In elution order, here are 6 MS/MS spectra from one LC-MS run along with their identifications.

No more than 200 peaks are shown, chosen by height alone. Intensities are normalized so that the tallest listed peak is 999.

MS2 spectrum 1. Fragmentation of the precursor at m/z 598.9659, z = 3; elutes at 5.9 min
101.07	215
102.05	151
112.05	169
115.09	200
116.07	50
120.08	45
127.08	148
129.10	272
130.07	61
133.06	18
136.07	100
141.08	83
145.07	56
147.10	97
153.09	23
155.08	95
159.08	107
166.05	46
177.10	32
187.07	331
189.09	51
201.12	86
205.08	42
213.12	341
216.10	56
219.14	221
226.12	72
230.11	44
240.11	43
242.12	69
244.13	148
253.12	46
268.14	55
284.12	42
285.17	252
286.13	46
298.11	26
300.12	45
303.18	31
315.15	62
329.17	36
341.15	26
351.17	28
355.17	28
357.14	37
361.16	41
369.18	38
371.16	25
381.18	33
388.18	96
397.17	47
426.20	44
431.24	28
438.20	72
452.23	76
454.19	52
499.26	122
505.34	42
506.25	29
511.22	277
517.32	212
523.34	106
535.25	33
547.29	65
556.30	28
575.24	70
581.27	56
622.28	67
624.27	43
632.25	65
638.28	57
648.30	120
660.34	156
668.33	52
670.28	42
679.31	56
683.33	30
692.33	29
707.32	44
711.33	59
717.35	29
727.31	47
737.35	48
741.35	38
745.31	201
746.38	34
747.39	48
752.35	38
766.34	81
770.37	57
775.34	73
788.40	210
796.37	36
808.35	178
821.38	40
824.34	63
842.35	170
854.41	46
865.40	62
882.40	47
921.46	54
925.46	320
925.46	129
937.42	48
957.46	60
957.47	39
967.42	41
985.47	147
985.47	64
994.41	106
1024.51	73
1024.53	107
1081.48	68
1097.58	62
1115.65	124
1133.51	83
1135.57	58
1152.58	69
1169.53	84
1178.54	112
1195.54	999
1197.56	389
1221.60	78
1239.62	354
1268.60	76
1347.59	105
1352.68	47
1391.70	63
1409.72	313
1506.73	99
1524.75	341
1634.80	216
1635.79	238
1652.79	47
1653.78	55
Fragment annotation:
101.07: Imm-Q
115.09: a_2
303.18: y_2
431.24: y_3
452.23: int SQVH
660.34: y_5
668.33: y_11-NH3++
788.40: y_6
925.46: y_7
1024.53: y_8
1152.58: y_9
1221.60: y_10-H2O
1239.62: y_10
1391.70: y_12-H2O
1409.72: y_12
1506.73: y_13-H2O
1524.75: y_13
1634.80: y_14-H2O
1635.79: y_14-NH3
1652.79: y_14
1653.78: y_14 isotope
Likeliest peptide: AAQDGLSQVHQTQQQR, probability 0.99
Modified residues: none | Formula: C72H119N27O27 | Precursor error: -0.6 ppm | Matched intensity: 24% | Bond coverage: 11 of 15

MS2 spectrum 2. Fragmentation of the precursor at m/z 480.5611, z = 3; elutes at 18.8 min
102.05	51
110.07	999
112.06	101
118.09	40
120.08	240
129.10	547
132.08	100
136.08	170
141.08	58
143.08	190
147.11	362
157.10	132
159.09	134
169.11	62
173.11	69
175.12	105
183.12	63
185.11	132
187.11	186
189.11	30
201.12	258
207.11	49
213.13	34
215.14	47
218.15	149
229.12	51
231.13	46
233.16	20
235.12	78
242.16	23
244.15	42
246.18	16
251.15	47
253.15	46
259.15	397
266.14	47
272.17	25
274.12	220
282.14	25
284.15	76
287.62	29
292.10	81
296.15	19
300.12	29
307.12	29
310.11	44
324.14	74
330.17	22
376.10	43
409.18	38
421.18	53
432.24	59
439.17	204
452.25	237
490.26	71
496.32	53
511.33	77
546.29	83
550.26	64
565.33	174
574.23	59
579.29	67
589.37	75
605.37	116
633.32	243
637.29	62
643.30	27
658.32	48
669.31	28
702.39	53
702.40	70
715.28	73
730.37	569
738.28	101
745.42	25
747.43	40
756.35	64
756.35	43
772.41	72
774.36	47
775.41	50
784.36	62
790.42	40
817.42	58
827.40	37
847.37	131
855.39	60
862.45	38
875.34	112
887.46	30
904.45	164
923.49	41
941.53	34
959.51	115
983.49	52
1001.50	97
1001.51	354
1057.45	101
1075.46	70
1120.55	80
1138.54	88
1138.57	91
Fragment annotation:
110.07: Imm-H
120.08: Imm-F
147.11: y_1
159.09: Imm-W
201.12: y_2-NH3
218.15: y_2
274.12: a_2
300.12: int PSD
439.17: b_3
452.25: y_4
550.26: int PSDHI
565.33: y_5
637.29: int PSDHIS
702.40: y_6
738.28: b_6
817.42: y_7
875.34: b_7
904.45: y_8
983.49: y_9-H2O
1001.50: y_9
1057.45: b_9-H2O
1075.46: b_9
1120.55: y_10-H2O
1138.57: y_10
Likeliest peptide: DWHPSDHISFAK, probability 0.99
Modified residues: none | Formula: C66H90N18O19 | Precursor error: -1.0 ppm | Matched intensity: 38% | Bond coverage: 10 of 11

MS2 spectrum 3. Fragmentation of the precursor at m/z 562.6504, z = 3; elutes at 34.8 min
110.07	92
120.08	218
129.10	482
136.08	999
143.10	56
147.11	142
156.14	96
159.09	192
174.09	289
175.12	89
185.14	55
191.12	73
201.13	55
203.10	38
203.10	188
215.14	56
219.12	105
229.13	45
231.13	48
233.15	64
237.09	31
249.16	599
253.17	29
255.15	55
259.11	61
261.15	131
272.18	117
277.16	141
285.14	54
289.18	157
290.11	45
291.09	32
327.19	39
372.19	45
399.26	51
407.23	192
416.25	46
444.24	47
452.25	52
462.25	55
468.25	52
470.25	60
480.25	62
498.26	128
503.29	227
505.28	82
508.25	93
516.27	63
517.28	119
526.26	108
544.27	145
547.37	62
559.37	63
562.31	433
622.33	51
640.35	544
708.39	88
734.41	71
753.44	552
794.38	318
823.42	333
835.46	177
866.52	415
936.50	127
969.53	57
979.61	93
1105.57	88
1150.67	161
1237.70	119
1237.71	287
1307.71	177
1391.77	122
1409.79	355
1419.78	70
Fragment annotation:
110.07: Imm-H
136.08: Imm-Y
215.14: int LT
249.16: a_2
277.16: b_2
372.19: int SGNL
503.29: y_4
640.35: y_5
753.44: y_6
866.52: y_7
979.61: y_8
1150.67: y_10
1237.70: y_11
1391.77: y_13-H2O
1409.79: y_13
Likeliest peptide: YLTASGNLLLHSQIR, probability 0.99
Modified residues: none | Formula: C75H124N22O22 | Precursor error: +2.0 ppm | Matched intensity: 40% | Bond coverage: 8 of 14

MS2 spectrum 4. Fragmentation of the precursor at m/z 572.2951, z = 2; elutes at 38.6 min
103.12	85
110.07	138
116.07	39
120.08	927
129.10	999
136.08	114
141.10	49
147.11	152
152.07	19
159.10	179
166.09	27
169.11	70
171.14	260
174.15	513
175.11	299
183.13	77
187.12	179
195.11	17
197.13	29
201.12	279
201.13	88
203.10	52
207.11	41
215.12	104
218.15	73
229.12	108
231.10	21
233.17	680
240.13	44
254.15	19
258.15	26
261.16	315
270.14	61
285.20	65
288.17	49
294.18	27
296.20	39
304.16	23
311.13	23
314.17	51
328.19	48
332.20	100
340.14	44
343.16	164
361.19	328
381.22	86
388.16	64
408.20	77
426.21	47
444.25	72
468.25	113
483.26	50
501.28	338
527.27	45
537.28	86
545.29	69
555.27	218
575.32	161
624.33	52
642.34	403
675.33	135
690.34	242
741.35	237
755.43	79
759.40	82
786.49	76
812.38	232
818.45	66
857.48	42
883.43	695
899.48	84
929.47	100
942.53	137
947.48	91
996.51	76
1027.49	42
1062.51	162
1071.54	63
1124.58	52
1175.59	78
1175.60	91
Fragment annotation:
120.08: Imm-F
129.10: y_1-H2O
136.08: Imm-Y
201.12: y_2-NH3
218.15: y_2
233.17: a_2
261.16: b_2
332.20: b_3
381.22: y_3
468.25: y_4
741.35: y_6
812.38: y_7
883.43: y_8
996.51: y_9
Likeliest peptide: FLAAWSSYAK, probability 0.99
Modified residues: none | Formula: C56H78N12O14 | Precursor error: -0.3 ppm | Matched intensity: 42% | Bond coverage: 7 of 9

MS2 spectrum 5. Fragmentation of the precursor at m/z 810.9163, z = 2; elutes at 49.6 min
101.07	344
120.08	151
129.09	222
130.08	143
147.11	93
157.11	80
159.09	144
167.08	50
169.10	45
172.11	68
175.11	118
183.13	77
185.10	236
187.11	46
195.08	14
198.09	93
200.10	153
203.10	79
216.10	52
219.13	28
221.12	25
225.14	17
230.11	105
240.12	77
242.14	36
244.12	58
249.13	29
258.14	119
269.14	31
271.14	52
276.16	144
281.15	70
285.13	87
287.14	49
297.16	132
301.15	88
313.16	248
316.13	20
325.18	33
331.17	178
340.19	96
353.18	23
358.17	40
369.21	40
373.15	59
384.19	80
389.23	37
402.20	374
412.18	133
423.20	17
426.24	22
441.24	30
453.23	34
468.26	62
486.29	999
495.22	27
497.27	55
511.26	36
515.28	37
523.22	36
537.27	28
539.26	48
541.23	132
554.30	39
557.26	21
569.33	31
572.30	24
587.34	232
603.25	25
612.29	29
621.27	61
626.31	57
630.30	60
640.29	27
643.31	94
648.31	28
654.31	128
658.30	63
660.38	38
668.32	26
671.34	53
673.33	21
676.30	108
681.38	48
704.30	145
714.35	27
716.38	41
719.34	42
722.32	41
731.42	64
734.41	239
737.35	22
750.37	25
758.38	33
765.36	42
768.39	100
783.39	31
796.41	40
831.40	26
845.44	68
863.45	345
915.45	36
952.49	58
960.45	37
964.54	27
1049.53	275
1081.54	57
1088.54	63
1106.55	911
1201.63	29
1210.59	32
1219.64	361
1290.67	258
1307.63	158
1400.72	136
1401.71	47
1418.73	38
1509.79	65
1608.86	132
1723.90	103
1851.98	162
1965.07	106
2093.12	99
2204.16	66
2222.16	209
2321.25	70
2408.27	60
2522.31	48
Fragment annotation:
101.07: Imm-Q
120.08: Imm-F
147.11: y_1
172.11: int QA-CO
200.10: int QA
203.10: b_2
230.11: int TQ
276.16: y_2
301.15: int TQA
373.15: int GWE
384.19: b_4-H2O
402.20: b_4
441.24: int TPIE
486.29: y_4
497.27: b_5-H2O
515.28: b_5
554.30: b_6-H2O
569.33: y_5-H2O
572.30: b_6
587.34: y_5
734.41: y_6
758.38: b_7
845.44: y_7-H2O
863.45: y_7
1049.53: y_8
1088.54: y_9-H2O
1106.55: y_9
1201.63: y_10-H2O
1219.64: y_10
1290.67: y_11
1400.72: y_12-H2O
1401.71: y_12-H2O isotope
1418.73: y_12
Likeliest peptide: TTQALGWEFTPIEK, probability 0.99
Modified residues: none | Formula: C75H113N17O23 | Precursor error: -0.9 ppm | Matched intensity: 48% | Bond coverage: 11 of 13

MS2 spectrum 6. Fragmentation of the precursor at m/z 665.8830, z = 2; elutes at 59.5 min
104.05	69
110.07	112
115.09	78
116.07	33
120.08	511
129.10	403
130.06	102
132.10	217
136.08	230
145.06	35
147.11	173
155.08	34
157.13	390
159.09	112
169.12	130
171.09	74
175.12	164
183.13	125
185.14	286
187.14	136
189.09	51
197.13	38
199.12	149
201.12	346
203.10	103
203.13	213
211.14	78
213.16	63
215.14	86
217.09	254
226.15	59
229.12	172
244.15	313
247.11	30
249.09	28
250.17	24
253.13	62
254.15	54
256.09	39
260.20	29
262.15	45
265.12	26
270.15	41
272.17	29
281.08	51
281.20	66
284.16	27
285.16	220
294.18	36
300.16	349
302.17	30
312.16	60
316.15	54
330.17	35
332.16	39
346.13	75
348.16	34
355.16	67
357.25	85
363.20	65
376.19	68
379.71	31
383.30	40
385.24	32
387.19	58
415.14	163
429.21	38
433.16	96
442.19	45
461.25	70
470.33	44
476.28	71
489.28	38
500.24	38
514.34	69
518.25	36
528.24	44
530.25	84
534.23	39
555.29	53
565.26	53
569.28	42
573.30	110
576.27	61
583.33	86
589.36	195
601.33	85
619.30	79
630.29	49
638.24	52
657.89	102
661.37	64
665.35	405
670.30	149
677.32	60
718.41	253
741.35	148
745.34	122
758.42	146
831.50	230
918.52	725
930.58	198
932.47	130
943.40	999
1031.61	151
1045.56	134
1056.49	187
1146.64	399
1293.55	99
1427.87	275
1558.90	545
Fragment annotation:
157.13: a_2
175.12: y_1
262.15: y_2
300.16: b_3
316.15: int DIS
363.20: y_3
476.28: y_4
589.36: y_5
718.41: y_6
831.50: y_7
918.52: y_8
1031.61: y_9
1146.64: y_10
Likeliest peptide: ALDISLELITSR, probability 0.99
Modified residues: none | Formula: C58H103N15O20 | Precursor error: +0.8 ppm | Matched intensity: 21% | Bond coverage: 10 of 11

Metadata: Protease for the digest: trypsin.